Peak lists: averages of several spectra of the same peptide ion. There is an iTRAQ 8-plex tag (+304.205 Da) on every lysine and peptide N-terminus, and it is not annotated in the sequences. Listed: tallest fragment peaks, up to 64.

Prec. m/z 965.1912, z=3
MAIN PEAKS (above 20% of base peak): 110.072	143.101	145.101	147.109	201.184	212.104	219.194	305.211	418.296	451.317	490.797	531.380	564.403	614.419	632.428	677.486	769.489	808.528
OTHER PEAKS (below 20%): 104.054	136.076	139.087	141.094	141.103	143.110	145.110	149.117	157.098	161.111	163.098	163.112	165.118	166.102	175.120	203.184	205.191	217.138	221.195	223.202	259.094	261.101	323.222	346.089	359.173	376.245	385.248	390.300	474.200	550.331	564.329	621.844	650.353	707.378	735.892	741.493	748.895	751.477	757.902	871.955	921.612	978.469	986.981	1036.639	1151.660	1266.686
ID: IITHPNFN[Deamidated]GNTLDN[Deamidated]DIMLIK 0.98
Modifications: deamidation on N8 and deamidation on N14 | Formula: C115[13C]14H209N31[15N]2O39S
Fragment annotation: 104.05 -> Imm-M | 110.07 -> Imm-H | 212.10 -> internal PN | 305.21 -> intact tag | 346.09 -> internal DN[Deamidated]D | 359.17 -> internal PNF | 376.25 -> b4-H2O++ | 385.25 -> b4++ | 390.30 -> a1 | 418.30 -> b1 | 451.32 -> y1 | 474.20 -> internal PNFN[Deamidated] | 490.80 -> b6++ | 531.38 -> b2 | 564.33 -> b7++ | 564.40 -> y2 | 614.42 -> b3-H2O | 621.84 -> b8++ | 632.43 -> b3 | 650.35 -> b9++ | 677.49 -> y3 | 707.38 -> b10++ | 741.49 -> a4 | 748.90 -> b11-H2O++ | 751.48 -> b4-H2O | 757.90 -> b11++ | 769.49 -> b4 | 808.53 -> y4 | 871.96 -> b13++ | 921.61 -> y5 | 978.47 -> b15-NH3++ | 986.98 -> b15++ | 1036.64 -> y6 | 1151.66 -> y7 | 1266.69 -> y8

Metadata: The sample under study is from Escherichia coli. Ions fragmented via HCD.